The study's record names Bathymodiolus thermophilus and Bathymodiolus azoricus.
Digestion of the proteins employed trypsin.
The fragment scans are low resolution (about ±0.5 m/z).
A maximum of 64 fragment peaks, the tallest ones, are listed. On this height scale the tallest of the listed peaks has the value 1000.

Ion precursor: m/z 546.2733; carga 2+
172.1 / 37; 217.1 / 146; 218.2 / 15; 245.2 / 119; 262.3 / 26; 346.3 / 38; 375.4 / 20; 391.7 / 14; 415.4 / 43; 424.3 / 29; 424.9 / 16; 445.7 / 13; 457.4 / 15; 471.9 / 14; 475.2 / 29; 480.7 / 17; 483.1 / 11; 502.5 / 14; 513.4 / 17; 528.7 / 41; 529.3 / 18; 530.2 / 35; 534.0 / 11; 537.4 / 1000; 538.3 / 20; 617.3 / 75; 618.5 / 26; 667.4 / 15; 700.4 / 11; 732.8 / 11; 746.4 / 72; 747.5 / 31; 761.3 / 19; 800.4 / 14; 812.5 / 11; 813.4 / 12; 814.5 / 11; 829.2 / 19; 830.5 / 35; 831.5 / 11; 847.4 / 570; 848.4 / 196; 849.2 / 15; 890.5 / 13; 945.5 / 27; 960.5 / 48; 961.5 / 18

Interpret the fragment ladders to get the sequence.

The precursor at m/z 546.2733, charge 2+, has a neutral mass of 1090.532 Da.

y ladder, read from the C-terminal end, beginning with water plus a proton (19.018):
y2 262.3: +243.3 = a gap (could be D + K/Q, or E + N, or G + W, or R + S, in either order)
y? 617.3: +355.0 = a gap of unknown composition
y? 746.4: +129.1 = E
y? 847.4: +101.0 = T
y? 960.5: +113.1 = L/I
End of the y ladder to MH+: 131.0 = M

b series read N-terminus first; origin at a proton (1.007):
b2 245.2: +244.2 = a gap (could be D + E, or F + P, or L/I + M, or M(+15.99) + P, in either order)
b3 346.3: +101.1 = T
b4 475.2: +128.9 = E
b? 945.5: +470.3 = a gap of unknown composition
From the final b ion to the full peptide (MH+, water subtracted): 128.0 = K/Q

Given the precursor mass, the b ion at 945.5 and the y ion at 262.3 break bonds that are 115.3 apart: D

These steps get as far as MLTE(355.0 Da)D(K/Q), leaving the gaps open. Mass does not tell L from I, so L stands for either.

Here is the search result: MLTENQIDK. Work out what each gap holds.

355.0 = NQI (calculated 355.186)
Total: 1090.533 Da calculated, 1090.532 Da from the precursor.

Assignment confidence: 0.99
Matched peaks:
m/z 537.4: prec-H2O++
m/z 847.4: y7+
m/z 848.4: y7+ iso1
m/z 217.1: a2+
m/z 245.2: b2+
m/z 617.3: y5+
m/z 746.4: y6+
m/z 960.5: y8+
m/z 415.4: y7-H2O++
m/z 346.3: b3+
m/z 747.5: y6+ iso1
m/z 475.2: b4+
m/z 424.3: y7++
m/z 945.5: b8+
m/z 262.3: y2+
m/z 618.5: y5+ iso1
m/z 961.5: y8+ iso1